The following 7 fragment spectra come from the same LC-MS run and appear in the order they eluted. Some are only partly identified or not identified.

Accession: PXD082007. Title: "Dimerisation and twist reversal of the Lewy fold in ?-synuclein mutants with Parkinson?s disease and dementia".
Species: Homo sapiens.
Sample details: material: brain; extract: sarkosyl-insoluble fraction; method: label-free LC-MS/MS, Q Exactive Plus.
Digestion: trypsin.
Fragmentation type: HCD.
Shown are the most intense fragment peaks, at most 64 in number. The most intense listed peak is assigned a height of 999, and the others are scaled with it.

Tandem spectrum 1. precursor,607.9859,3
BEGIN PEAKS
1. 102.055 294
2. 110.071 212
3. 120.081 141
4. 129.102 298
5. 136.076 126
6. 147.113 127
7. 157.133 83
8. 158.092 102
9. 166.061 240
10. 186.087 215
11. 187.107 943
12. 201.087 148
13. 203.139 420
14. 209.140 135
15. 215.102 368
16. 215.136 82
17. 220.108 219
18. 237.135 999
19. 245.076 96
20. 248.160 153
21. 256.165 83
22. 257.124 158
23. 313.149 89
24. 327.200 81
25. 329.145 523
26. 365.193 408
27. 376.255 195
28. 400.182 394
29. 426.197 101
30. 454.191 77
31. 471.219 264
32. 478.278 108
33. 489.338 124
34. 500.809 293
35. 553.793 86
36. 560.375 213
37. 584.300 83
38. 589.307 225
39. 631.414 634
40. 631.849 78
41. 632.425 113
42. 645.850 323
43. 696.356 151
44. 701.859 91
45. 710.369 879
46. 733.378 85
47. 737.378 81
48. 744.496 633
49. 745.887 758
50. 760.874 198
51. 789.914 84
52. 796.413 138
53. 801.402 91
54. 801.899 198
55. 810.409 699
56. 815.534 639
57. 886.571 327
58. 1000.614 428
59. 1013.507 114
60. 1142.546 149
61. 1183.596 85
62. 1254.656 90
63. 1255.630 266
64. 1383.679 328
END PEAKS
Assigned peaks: 203.139 y2 +LA, 237.135 b2 +VH, 365.193 b3 +Q, 478.278 b4 +L, 553.793 b9++, 589.307 b10++ +A, 645.850 b11++ +L, 710.369 b12++ +E, 745.887 b13++ +A, 810.409 b14++ +E, 701.859 b12-NH3++, 737.378 b13-NH3++, 801.402 b14-H2O++, 801.899 b14-NH3++, 209.140 a2, 102.055 imm. E, 110.071 imm. H
Shortlist:
1) VHQLETQNRALEAELA (confidence 0.99)
Modifications: none
Calculated monoisotopic mass: 1820.9381 Da
Measured neutral mass: 1820.936 Da
Cleavage: one end was not made by the enzyme
Order taken from the database: V1-H2, E5-R9, L15-A16

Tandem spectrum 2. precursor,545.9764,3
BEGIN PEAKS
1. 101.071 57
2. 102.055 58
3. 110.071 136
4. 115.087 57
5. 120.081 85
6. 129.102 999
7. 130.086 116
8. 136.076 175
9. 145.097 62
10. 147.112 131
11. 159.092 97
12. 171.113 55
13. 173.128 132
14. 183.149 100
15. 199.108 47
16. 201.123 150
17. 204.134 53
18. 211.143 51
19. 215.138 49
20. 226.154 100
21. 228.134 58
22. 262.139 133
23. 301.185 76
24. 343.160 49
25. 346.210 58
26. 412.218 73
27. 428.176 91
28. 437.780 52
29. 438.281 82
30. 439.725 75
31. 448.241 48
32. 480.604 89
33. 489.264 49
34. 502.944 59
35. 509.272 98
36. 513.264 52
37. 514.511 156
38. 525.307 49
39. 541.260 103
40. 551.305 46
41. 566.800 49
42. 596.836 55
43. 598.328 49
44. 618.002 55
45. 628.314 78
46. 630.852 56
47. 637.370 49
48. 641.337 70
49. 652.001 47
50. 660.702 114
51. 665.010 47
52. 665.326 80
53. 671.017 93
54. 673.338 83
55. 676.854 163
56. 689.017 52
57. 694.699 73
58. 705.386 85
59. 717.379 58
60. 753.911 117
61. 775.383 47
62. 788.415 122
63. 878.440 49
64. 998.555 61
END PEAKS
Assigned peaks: 147.112 y1 +K, 998.555 y9, 641.337 y12++ +APD, 705.386 y13++ +K, 753.911 y14++ +P, 502.944 y14+++, 226.154 b2 +KP, 637.370 b6, 566.800 b10++, 129.102 y1-H2O, 130.086 y1-NH3, 215.138 y4-NH3++, 489.264 b9-H2O++, 110.071 imm. H, 120.081 imm. F
Shortlist:
1) KPKAPDNPFHGIVSK selected as M+1 (confidence 0.55)
Measured neutral mass: 1634.907 Da (M+1 peak)

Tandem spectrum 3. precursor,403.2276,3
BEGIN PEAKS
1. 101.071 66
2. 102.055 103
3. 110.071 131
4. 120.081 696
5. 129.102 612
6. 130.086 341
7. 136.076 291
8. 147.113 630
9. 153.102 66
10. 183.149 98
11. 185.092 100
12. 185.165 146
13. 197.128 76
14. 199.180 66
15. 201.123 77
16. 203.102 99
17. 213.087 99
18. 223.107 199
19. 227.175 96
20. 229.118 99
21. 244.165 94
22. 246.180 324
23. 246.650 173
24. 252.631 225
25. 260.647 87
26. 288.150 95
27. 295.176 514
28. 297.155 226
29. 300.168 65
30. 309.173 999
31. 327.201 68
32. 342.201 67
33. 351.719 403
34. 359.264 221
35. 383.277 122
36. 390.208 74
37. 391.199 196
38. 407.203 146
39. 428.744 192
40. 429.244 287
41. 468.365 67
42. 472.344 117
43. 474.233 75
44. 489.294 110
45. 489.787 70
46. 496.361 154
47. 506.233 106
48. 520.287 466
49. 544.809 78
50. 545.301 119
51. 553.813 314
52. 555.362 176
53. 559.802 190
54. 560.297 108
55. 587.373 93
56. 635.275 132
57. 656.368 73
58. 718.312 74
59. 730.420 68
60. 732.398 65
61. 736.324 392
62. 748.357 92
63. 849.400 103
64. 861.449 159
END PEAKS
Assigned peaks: 147.113 y1 +K, 246.180 y2 +V, 359.264 y3 +L, 472.344 y4 +L, 587.373 y5 +D, 489.294 y8++ +RSF, 553.813 y9++ +E, 474.233 b4, 736.324 b6 +FD, 849.400 b7 +L, 129.102 y1-H2O, 130.086 y1-NH3, 544.809 y9-H2O++, 545.301 y9-NH3++, 213.087 b2-H2O, 718.312 b6-H2O, 203.102 a2, 342.201 internal-DLL, 506.233 internal-RSFD, 102.055 imm. E, 120.081 imm. F
Shortlist:
1) TERSFDLLVK (confidence 0.99)
Modifications: none
Calculated monoisotopic mass: 1206.6608 Da
Measured neutral mass: 1206.661 Da
Cleavage: one end was not made by the enzyme
Order taken from the database: R3-S4

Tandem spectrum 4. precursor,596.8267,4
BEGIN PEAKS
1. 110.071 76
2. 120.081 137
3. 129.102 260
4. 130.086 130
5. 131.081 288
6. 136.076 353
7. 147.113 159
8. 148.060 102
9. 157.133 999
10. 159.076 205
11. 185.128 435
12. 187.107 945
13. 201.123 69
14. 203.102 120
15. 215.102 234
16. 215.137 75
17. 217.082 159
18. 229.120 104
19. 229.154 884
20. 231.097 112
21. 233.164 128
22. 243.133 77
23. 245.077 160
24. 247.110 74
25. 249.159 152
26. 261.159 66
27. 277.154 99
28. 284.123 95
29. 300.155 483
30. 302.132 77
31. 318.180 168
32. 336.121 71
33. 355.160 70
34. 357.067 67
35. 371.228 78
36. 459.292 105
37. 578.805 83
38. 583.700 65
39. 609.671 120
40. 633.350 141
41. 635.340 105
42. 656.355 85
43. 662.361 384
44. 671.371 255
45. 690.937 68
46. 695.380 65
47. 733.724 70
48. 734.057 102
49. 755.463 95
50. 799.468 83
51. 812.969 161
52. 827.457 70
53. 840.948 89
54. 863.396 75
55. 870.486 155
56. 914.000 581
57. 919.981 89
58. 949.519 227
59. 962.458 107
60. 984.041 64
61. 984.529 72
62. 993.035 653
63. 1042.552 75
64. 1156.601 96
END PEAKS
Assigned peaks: 147.113 y1 +K, 459.292 y4 +QAI, 671.371 y6 +PD, 799.468 y7 +K, 690.937 y12++, 755.463 y13++ +E, 812.969 y14++ +D, 870.486 y15++ +D, 914.000 y16++ +S, 609.671 y16+++, 949.519 y17++ +A, 633.350 y17+++, 993.035 y18++ +S, 662.361 y18+++, 695.380 y19+++ +V, 733.724 y20+++ +D, 185.128 b2 +AL, 300.155 b3 +D, 129.102 y1-H2O, 130.086 y1-NH3, 984.529 y18-NH3++, 157.133 a2, 131.081 internal-SA-CO, 159.076 internal-SA, 187.107 internal-VS, 215.102 internal-DV, 215.137 internal-EI-CO, 217.082 internal-DE-CO, 243.133 internal-EI, 245.077 internal-DE, 284.123 internal-DVS-H2O, 302.132 internal-DVS, 734.057 y20+++ iso1
Shortlist:
1) ALDVSASDDEIARLKKPDQAIK selected as M+1 (confidence 0.99)
Modifications: none
Calculated monoisotopic mass: 2382.2755 Da
Measured neutral mass: 2383.278 Da (M+1 peak)
Order taken from the database: A1-L2, I11-K15, P17-D18, Q19-I21

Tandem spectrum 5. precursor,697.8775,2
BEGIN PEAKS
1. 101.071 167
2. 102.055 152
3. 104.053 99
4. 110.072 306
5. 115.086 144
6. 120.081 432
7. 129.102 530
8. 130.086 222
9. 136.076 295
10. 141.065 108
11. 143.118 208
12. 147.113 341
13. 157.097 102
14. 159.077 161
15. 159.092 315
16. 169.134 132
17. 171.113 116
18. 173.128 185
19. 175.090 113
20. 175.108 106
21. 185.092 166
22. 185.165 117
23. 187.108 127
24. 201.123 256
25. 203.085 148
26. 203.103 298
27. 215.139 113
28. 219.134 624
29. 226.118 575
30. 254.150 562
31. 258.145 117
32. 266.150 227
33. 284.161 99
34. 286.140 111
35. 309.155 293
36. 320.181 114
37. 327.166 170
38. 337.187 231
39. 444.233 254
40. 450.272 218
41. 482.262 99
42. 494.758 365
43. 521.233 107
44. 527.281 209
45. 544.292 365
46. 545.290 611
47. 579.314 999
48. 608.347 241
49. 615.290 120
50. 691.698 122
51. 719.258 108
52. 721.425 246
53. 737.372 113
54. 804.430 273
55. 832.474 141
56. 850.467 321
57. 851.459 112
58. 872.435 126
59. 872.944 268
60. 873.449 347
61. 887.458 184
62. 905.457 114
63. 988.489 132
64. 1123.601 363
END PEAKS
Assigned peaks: 219.134 y2 +TV, 320.181 y3 +T, 545.290 y5 +PQ, 1123.601 y11, 159.077 b2 +GT, 721.425 b8, 850.467 b9 +E, 201.123 y2-H2O, 527.281 y5-H2O, 141.065 b2-H2O, 254.150 b3-H2O, 266.150 internal-PPA, 309.155 internal-PQT-H2O, 327.166 internal-PQT, 337.187 internal-PPAA, 450.272 internal-PPAAL, 482.262 internal-PAALE, 579.314 internal-PPAALE, 101.071 imm. Q, 102.055 imm. E
Shortlist:
1) GTLPPAALEPQTTV (confidence 0.99)
Modifications: none
Calculated monoisotopic mass: 1393.7453 Da
Measured neutral mass: 1393.740 Da
Cleavage: one end was not made by the enzyme
Order taken from the database: G1-T2, P4-L8, P10-Q11, T13-V14

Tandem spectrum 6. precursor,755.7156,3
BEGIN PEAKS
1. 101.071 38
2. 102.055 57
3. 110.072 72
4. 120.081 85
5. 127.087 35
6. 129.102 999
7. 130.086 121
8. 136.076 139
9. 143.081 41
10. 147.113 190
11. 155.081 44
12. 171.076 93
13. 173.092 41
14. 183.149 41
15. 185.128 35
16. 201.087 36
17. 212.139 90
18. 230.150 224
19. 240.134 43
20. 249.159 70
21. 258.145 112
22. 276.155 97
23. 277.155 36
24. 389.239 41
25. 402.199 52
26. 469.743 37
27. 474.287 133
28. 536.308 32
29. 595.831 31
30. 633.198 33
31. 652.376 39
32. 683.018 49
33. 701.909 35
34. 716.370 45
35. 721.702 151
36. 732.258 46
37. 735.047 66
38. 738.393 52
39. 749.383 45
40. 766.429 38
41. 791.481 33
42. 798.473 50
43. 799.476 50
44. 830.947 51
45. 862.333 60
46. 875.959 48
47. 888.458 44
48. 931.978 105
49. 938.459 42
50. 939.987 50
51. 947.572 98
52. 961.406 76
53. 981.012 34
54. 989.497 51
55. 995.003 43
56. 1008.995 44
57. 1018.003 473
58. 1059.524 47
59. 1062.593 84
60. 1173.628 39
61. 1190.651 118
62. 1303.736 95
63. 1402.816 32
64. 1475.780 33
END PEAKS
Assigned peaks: 147.113 y1 +K, 276.155 y2 +E, 389.239 y3 +I, 536.308 y4 +F, 791.481 y6 +RV, 947.572 y8 +GV, 474.287 y8++, 1062.593 y9 +D, 1190.651 y10 +Q, 595.831 y10++, 1303.736 y11 +I, 652.376 y11++, 1402.816 y12 +V, 701.909 y12++, 766.429 y13++ +E, 830.947 y14++ +E, 888.458 y15++ +D, 931.978 y16++ +S, 989.497 y17++ +D, 1018.003 y18++ +G, 721.702 y19+++ +K, 230.150 b2 +TK, 402.199 b4 +GD, 862.333 b8, 961.406 b9 +V, 938.459 b17++, 995.003 b18++ +I, 1059.524 b19++ +E, 129.102 y1-H2O, 130.086 y1-NH3, 258.145 y2-H2O, 1173.628 y10-NH3, 1008.995 y18-H2O++, 212.139 b2-H2O, 749.383 parent-H2O+++, 101.071 imm. Q, 102.055 imm. E, 120.081 imm. F
Shortlist:
1) TKGDSDEEVIQDGVRVFIEK selected as M+1 (confidence 0.99)
Modifications: none
Calculated monoisotopic mass: 2263.1332 Da
Measured neutral mass: 2264.125 Da (M+1 peak)
Order taken from the database: G13-V14, R15-V16

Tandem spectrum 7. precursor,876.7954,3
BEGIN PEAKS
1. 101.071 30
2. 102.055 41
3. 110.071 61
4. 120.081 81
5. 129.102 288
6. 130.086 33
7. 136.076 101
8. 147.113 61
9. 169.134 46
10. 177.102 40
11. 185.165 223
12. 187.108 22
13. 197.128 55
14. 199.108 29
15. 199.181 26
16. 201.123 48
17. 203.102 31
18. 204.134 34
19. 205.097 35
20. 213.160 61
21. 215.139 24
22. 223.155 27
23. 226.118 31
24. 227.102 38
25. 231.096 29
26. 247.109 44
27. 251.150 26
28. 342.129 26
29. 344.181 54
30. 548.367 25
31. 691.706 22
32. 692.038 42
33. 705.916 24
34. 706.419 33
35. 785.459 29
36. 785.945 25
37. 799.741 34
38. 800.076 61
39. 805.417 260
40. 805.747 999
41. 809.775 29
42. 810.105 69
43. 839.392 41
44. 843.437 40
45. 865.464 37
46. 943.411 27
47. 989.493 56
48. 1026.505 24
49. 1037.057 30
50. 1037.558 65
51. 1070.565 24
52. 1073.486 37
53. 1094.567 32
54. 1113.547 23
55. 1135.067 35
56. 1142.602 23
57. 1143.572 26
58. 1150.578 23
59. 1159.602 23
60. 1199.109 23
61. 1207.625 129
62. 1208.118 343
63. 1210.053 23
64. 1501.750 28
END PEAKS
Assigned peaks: 147.113 y1 +K, 204.134 y2 +G, 1037.057 y19++, 1094.567 y20++ +D, 1207.625 y22++ +PE, 805.417 y22+++, 213.160 b2 +VI, 129.102 y1-H2O, 130.086 y1-NH3, 187.108 y2-NH3, 1150.578 y21-NH3++, 1199.109 y22-NH3++, 185.165 a2, 101.071 imm. Q, 102.055 imm. E, 120.081 imm. F, 805.747 y22+++ iso1, 1037.558 y19++ iso1, 1208.118 y22++ iso1
Shortlist:
1) VIPEDGAAARAPEQVQRLIFC[Carbamidomethyl]TGK selected as M+2 (confidence 0.60)
Measured neutral mass: 2627.364 Da (M+2 peak)